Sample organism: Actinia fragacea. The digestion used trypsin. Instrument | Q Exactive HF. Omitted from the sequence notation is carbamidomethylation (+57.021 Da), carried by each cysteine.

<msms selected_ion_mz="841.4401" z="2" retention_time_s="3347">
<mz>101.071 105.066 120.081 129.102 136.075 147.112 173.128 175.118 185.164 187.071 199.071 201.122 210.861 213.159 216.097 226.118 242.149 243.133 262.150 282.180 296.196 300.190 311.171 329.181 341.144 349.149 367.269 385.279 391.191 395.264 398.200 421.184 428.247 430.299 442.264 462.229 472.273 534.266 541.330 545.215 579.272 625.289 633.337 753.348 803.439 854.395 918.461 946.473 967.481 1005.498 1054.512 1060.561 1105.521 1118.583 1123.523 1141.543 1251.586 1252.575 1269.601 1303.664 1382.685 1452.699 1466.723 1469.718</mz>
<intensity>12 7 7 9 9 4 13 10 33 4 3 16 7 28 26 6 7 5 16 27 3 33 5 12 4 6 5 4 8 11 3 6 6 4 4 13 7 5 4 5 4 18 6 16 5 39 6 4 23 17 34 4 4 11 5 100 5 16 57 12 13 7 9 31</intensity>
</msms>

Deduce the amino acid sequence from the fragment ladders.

At charge 2+, a precursor m/z of 841.4401 gives a neutral mass of 1680.866 Da.

y series, read from the C-terminus, beginning at water plus a proton (19.018):
y1 175.118: +156.100 = R
y2 262.150: +87.032 = S
y3 391.191: +129.041 = E
y4 462.229: +71.038 = A
y5 625.289: +163.060 = Y
y6 753.348: +128.059 = Q
y7 854.395: +101.047 = T
y8 967.481: +113.086 = L/I
y9 1054.512: +87.031 = S
y10 1141.543: +87.031 = S
y11 1269.601: +128.058 = Q
y12 1382.685: +113.084 = L/I
y13 1469.718: +87.033 = S
Delta mass, final y ion to intact peptide (MH+): 212.15 = a gap that may be L/I + V (this step gives no order)

b series, read from the N-terminus, starting from a proton (1.007):
b2 213.159: +212.152 = a gap that may be L/I + V (this step gives no order)
b3 300.190: +87.031 = S
b5 541.330: +241.140 = a gap that may be L/I + Q (this step gives no order)

Sequence with mass gaps: [212.152]SLQSSLTQYAESR. Mass does not tell L from I, so L stands for either.

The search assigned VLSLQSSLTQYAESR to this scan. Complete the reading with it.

212.152 Da is VL, whose residues add up to 212.152.
The peptide's calculated mass is 1680.868 Da.

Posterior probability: 0.99
Ion assignments:
  1141.543 y10
  1269.601 y11
  854.395 y7
  1054.512 y9
  300.190 b3
  185.164 a2
  1469.718 y13
  213.159 b2
  282.180 b3-H2O
  216.097 int(QS)
  967.481 y8
  625.289 y5
  201.122 int(LS)
  753.348 y6
  262.150 y2
  1252.575 y11-NH3
  173.128 int(LS-CO)
  1382.685 y12
  462.229 y4
  101.071 immonium Q
  329.181 int(SLQ)
  395.264 b4-H2O
  175.118 y1
  136.075 immonium Y
  391.191 y3
  242.149 int(LQ)
  1452.699 y13-NH3
  1251.586 y11-H2O
  311.171 int(SLQ-H2O)
  1123.523 y10-H2O
  442.264 int(LSLQ)
  541.330 b5